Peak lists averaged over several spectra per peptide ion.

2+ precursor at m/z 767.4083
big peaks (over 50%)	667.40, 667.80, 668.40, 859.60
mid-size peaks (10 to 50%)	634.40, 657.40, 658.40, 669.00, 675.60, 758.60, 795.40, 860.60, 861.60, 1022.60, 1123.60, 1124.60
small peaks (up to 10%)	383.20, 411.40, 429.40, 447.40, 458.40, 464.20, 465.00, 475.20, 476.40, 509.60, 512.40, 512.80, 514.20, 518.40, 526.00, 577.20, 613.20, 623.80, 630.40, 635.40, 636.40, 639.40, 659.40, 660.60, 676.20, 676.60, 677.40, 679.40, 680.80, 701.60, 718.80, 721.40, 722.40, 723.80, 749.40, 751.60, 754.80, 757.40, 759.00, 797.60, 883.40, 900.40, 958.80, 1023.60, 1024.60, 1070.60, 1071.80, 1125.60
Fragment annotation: 634.40 is y6+ | 859.60 is y8+ +PQ | 1022.60 is y9+ +Y | 1123.60 is y10+ +T | 667.40 is y12++ +PI | 411.40 is b4+ | 512.40 is b5+ +T | 675.60 is b6+ +Y | 1070.60 is b10+ | 447.40 is y4-NH3+ | 657.40 is b6-H2O+ | 758.60 is p-H2O++ | 635.40 is y6+ M+1 | 658.40 is b6-H2O+ M+1 | 860.60 is y8+ M+1 | 1023.60 is y9+ M+1 | 1124.60 is y10+ M+1
Best candidate: LSPITYPQGLAM[Oxidation]AR
Conf.: 99%
Calculated monoisotopic mass: 1532.8021 Da | Share of listed intensity explained: 54% | Cleavages seen: 6 of 13

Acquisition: The material is from Danio rerio. Ions fragmented via CID. MS2 resolution: low (0.5 m/z tolerance).